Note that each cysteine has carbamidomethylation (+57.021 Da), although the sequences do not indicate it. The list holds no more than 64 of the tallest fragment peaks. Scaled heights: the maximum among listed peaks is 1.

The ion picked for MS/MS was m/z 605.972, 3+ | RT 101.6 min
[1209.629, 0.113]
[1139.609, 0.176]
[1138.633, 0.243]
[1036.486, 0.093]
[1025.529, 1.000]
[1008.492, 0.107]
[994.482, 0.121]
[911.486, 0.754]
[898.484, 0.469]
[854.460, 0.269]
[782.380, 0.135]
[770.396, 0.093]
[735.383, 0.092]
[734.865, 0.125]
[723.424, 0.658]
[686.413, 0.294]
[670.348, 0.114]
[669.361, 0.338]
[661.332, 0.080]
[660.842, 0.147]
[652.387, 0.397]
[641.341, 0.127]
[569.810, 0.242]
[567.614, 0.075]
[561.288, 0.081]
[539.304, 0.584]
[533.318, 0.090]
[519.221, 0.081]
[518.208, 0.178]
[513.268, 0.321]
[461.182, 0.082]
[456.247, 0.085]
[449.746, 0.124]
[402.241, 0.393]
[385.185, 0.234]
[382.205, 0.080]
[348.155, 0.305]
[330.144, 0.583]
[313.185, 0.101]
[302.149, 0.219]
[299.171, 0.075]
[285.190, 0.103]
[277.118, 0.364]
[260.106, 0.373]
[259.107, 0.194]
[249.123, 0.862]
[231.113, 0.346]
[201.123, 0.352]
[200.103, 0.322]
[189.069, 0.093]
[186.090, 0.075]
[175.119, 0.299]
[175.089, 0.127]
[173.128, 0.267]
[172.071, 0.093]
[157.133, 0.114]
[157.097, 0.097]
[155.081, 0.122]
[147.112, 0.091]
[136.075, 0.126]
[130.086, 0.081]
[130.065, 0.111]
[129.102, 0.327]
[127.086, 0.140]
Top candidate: EFAMGAALNGMALHGGLR [confident, 99%]
Theoretical neutral mass: 1814.8920 Da
Matched intensity: 62%
Backbone bonds with an ion: 12 of 17
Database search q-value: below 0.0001
Protein match: Transketolase (BATR1942_06975, A0ABM5LWU4)
Peak labels: {"y1": 175.119, "y4": 402.241, "y5": 539.304, "y6": 652.387, "y7": 723.424, "y8": 854.460, "y9": 911.486, "y9(2+)": 456.247, "y10": 1025.529, "y10(2+)": 513.268, "y11(2+)": 569.810, "y14(2+)": 669.361, "y16(2+)": 770.396, "b2": 277.118, "b3": 348.155, "y14-NH3(2+)": 660.842, "b2-H2O": 259.107, "b3-H2O": 330.144, "b4-H2O": 461.182, "b5-H2O": 518.208, "a2": 249.123, "internal-NG": 172.071, "internal-MG": 189.069, "internal-GAA": 200.103, "internal-AMG": 260.106, "internal-ALN": 299.171, "internal-GAAL": 313.185}

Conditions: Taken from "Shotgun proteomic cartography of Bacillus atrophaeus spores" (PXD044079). This sample is of Bacillus atrophaeus ATCC 9372 origin. The digestion used trypsin. Instrument used: Q Exactive HF.